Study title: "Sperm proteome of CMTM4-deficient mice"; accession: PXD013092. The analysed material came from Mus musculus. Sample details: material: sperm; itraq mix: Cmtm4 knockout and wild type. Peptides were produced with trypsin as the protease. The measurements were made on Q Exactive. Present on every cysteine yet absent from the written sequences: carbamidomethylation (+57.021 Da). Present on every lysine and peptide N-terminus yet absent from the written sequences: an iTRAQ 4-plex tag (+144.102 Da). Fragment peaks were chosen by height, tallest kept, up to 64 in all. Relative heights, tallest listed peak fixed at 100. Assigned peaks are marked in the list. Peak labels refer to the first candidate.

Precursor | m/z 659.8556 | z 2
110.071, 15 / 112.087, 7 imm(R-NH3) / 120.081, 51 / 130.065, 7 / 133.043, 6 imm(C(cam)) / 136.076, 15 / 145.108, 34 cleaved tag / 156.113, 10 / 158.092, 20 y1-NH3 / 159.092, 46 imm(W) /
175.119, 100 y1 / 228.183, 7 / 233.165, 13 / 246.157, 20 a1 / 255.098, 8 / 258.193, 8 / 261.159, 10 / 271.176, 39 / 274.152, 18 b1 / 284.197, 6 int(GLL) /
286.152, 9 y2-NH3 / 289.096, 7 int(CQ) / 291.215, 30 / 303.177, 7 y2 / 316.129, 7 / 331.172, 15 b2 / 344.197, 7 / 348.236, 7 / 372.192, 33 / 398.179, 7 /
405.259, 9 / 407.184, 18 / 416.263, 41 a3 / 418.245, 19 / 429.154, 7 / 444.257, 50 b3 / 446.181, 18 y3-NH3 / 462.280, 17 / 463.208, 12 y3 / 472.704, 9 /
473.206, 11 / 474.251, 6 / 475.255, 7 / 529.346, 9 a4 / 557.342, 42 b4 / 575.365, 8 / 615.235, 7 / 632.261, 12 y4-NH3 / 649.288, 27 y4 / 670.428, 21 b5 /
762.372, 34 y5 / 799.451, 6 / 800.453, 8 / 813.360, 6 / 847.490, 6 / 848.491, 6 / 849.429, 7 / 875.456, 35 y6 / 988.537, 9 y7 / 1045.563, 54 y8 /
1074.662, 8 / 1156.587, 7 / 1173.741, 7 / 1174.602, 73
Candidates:
1. EGLLLWCQR [99%]
Modified residues: only the fixed ones
Elemental formula: C56[13C]3H95N16[15N]O15S
Calculated mass: 1317.6985 Da
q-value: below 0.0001
Stretches of unproven order: none